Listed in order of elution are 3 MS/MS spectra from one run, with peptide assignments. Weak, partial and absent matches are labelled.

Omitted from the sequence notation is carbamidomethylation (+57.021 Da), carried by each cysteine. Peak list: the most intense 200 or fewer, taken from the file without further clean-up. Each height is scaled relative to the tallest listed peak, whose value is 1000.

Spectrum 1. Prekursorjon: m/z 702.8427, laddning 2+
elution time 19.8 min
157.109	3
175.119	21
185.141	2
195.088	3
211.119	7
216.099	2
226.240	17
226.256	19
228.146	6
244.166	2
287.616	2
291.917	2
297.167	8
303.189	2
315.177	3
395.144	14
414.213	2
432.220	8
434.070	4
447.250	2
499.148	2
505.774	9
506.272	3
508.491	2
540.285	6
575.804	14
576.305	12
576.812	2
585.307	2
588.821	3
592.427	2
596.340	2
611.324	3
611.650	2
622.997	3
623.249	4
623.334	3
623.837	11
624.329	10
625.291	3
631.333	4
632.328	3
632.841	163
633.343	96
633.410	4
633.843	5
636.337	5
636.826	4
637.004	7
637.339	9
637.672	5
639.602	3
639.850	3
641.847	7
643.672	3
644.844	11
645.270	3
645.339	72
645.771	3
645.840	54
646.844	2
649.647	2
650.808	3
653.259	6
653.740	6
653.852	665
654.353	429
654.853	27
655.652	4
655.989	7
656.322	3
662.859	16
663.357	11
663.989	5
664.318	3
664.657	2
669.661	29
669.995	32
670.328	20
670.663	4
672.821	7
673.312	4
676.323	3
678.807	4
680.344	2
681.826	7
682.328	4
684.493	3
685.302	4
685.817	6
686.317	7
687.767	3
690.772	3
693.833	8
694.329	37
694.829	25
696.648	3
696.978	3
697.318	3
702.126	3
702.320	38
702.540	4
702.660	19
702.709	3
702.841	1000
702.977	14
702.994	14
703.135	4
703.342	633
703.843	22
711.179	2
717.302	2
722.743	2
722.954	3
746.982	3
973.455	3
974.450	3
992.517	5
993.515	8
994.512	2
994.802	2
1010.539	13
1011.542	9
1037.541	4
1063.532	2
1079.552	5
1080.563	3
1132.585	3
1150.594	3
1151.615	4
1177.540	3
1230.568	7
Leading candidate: ARS[Phospho]PPRVEQER, probability 90%
Error: +2.7 ppm
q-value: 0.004
What each peak is: 157.11 is y1-H2O | 175.12 is y1 | 211.12 is b2-NH3 | 228.15 is b2 | 297.17 is b3-H3PO4 | 395.14 is b3 | 414.21 is y3-H2O | 432.22 is y3 | 505.77 is y8++ | 506.27 is y8++ isotope | 540.29 is y9-H3PO4++ | 653.85 is parent-H3PO4++ | 654.35 is parent-H3PO4++ isotope | 654.85 is parent-H3PO4++ 2nd isotope | 693.83 is parent-H2O++ | 694.33 is parent-NH3++ | 694.83 is parent-NH3++ isotope | 702.84 is parent++ | 973.46 is b8 | 974.45 is b8 isotope | 993.52 is y8-NH3 | 994.51 is y8-NH3 isotope | 1010.54 is y8 | 1011.54 is y8 isotope | 1079.55 is y9-H3PO4 | 1080.56 is y9-H3PO4 isotope | 1132.59 is b10-H3PO4 | 1177.54 is y9 | 1230.57 is b10

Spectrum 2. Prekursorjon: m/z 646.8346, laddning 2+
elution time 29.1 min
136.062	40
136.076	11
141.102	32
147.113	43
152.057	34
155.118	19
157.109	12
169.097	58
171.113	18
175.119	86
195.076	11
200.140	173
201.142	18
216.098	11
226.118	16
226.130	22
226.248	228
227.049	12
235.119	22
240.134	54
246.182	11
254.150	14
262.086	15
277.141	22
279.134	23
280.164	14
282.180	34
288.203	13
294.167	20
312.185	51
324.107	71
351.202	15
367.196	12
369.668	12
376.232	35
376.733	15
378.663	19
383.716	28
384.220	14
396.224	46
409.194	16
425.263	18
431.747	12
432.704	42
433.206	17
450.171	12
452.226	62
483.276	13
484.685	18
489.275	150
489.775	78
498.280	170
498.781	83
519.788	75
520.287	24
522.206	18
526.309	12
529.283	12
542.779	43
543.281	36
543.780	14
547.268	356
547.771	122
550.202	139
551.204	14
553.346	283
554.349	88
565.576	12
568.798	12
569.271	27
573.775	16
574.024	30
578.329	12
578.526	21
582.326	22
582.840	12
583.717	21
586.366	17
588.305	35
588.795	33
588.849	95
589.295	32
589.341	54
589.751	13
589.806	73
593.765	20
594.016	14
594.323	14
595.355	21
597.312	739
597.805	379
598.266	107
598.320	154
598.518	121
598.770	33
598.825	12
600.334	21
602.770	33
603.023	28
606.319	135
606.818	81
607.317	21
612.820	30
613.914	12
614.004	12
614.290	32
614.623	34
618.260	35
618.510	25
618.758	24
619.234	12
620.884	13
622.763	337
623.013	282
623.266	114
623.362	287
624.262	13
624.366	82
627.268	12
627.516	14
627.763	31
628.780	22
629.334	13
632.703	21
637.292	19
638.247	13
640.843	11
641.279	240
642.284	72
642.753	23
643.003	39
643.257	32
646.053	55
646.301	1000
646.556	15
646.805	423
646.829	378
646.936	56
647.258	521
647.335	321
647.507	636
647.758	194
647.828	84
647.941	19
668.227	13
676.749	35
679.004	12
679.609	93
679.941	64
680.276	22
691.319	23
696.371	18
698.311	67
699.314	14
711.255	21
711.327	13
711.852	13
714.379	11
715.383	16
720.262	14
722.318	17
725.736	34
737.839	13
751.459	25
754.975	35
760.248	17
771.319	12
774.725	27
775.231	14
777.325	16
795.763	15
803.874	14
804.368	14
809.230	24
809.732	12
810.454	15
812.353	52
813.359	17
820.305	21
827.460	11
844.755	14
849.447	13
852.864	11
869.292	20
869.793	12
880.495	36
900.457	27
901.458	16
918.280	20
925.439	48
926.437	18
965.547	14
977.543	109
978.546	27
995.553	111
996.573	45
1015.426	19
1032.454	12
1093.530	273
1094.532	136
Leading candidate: AKPALNPTSS[Phospho]VK, probability 70%; else AKPALNPTS[Phospho]SVK, probability 15%; else AKPALNPT[Phospho]SSVK, probability 10%
Same sequence; the site is what is uncertain.
What each peak is, assuming the first: 147.11 is y1 | 200.14 is b2 | 201.14 is b2 isotope | 246.18 is y2 | 280.16 is b3-NH3 | 351.20 is b4-NH3 | 431.75 is b9-H2O++ | 498.28 is y10-H3PO4++ | 498.78 is y10-H3PO4++ isotope | 547.27 is y10++ | 547.77 is y10++ isotope | 573.78 is b11++ | 578.33 is b6-NH3 | 595.36 is b6 | 600.33 is y6-H3PO4 | 646.83 is parent++ | 647.34 is parent++ isotope | 698.31 is y6 | 699.31 is y6 isotope | 714.38 is y7-H3PO4 | 812.35 is y7 | 813.36 is y7 isotope | 827.46 is y8-H3PO4 | 880.50 is b9 | 925.44 is y8 | 926.44 is y8 isotope | 995.55 is y10-H3PO4 | 1093.53 is y10 | 1094.53 is y10 isotope

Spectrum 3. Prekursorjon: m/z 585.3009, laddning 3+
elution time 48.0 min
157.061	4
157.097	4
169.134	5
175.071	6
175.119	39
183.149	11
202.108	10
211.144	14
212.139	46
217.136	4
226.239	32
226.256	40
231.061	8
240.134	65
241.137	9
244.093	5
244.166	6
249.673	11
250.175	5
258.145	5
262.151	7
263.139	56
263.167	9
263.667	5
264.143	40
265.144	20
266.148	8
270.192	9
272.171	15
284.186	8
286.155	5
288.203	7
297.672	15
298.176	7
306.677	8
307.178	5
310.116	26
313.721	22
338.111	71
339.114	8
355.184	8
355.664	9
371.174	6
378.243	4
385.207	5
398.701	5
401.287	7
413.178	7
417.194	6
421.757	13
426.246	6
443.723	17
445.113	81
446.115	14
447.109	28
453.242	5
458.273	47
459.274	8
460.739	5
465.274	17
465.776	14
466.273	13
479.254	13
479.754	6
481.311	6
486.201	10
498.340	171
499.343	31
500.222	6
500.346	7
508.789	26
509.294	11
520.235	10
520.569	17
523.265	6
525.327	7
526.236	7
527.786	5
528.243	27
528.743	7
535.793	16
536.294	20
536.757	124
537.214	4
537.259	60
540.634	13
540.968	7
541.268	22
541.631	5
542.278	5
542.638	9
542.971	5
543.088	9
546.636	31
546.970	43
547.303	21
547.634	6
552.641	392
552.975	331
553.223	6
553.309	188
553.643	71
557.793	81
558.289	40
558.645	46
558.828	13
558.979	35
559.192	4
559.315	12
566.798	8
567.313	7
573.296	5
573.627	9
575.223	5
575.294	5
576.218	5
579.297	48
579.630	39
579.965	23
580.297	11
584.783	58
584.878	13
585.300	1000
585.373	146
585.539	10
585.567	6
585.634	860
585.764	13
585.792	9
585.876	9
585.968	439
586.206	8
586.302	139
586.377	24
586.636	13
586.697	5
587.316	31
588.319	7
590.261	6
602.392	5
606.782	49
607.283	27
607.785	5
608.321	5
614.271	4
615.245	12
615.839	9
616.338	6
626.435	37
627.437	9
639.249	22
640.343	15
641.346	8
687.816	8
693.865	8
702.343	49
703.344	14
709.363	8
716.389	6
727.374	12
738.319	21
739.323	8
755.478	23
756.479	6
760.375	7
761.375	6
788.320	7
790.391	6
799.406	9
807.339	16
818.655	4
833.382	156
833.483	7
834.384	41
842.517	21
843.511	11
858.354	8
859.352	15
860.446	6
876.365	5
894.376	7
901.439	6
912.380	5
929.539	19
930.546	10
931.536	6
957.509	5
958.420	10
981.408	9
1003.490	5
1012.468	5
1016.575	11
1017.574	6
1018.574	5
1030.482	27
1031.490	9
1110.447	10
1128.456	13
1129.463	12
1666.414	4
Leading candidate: RLSS[Phospho]DVSSSEKPILR, probability 55%; else RLS[Phospho]SDVSSSEKPILR, probability 45%
Same sequence; the site is what is uncertain.
What each peak is, assuming the first: 157.06 is internal SS-H2O | 175.07 is internal SS | 175.12 is y1 | 183.15 is internal PI-CO | 211.14 is internal PI | 240.13 is internal EK-H2O | 241.14 is internal EK-H2O isotope | 249.67 is y4++ | 250.18 is y4++ isotope | 258.15 is internal EK | 270.19 is b2 | 288.20 is y2 | 313.72 is y5++ | 378.24 is y6++ | 401.29 is y3 | 413.18 is b7++ | 421.76 is y7++ | 426.25 is b4-H3PO4 | 465.27 is y8++ | 465.78 is y8++ isotope | 466.27 is y8++ 2nd isotope | 481.31 is y4-NH3 | 498.34 is y4 | 499.34 is y4 isotope | 500.35 is y4 2nd isotope | 508.79 is y9++ | 509.29 is y9++ isotope | 541.27 is b5-H3PO4 | 552.64 is parent-H3PO4+++ | 552.98 is parent-H3PO4+++ isotope | 553.31 is parent-H3PO4+++ 2nd isotope | 553.64 is parent-H3PO4+++ 3rd isotope | 579.30 is parent-H2O+++ | 579.63 is parent-H2O+++ isotope | 579.97 is parent-H2O+++ 2nd isotope | 580.30 is parent-H2O+++ 3rd isotope | 585.30 is parent+++ | 615.84 is y11++ | 616.34 is y11++ isotope | 626.44 is y5 | 627.44 is y5 isotope | 639.25 is b5 | 640.34 is b6-H3PO4 | 641.35 is b6-H3PO4 isotope | 693.87 is y13-H3PO4++ | 727.37 is b7-H3PO4 | 738.32 is b6 | 739.32 is b6 isotope | 755.48 is y6 | 756.48 is y6 isotope | 790.39 is b14++ | 807.34 is b7-H2O | 842.52 is y7 | 894.38 is b8-H2O | 901.44 is b9-H3PO4 | 912.38 is b8 | 929.54 is y8 | 930.55 is y8 isotope | 981.41 is b9-H2O | 1016.58 is y9 | 1017.57 is y9 isotope | 1018.57 is y9 2nd isotope | 1030.48 is b10-H3PO4 | 1031.49 is b10-H3PO4 isotope | 1110.45 is b10-H2O | 1128.46 is b10 | 1129.46 is b10 isotope

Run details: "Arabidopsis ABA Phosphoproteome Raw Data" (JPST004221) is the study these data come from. Derived from Arabidopsis thaliana. The study tracks how the Arabidopsis phosphoproteome responds to abscisic acid over time in shoots and roots. Two-week-old wild-type Col-0 seedlings were treated with 50 µM ABA for 0, 15, 30 and 90 min, with three independent biological replicates per condition. Sample details: strain: Col-0; genotype: wild type; material: shoot; treatment: abscisic acid (ABA); dose: 50 µM; time: 90 min; extract: phosphopeptide enrichment (HAMMOC). Digestion enzyme: trypsin. The instrument was Q Exactive, and the fragmentation method was HCD.